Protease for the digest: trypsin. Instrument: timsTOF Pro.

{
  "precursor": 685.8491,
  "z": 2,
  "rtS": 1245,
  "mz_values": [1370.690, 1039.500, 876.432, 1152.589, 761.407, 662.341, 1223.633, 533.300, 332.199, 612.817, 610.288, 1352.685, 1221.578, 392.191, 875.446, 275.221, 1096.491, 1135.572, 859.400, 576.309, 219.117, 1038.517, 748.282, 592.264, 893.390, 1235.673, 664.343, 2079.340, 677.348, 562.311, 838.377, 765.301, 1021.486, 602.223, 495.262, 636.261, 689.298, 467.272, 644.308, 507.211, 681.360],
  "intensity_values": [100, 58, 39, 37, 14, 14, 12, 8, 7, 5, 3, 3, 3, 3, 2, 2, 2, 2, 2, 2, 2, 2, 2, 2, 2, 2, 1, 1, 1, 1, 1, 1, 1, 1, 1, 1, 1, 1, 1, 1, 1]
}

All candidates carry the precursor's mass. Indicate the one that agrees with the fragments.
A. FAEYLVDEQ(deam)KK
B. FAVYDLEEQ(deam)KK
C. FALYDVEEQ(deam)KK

The answer is C, FALYDVEEQ(deam)KK. b and y ions that find a matching peak: 5 for A, 6 for B and 12 for C.

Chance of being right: 90%
Fragment annotation: 219.117: b2 | 332.199: b3 | 467.272: a4 | 495.262: b4 | 507.211: internal YDVE | 533.300: y4 | 610.288: b5 | 662.341: y5 | 677.348: p-17^2 | 761.407: y6 | 859.400: y7-17 | 876.432: y7 | 1021.486: y8-18 | 1039.500: y8 | 1096.491: b9 | 1135.572: y9-17 | 1152.589: y9 | 1223.633: y10 | 1370.690: p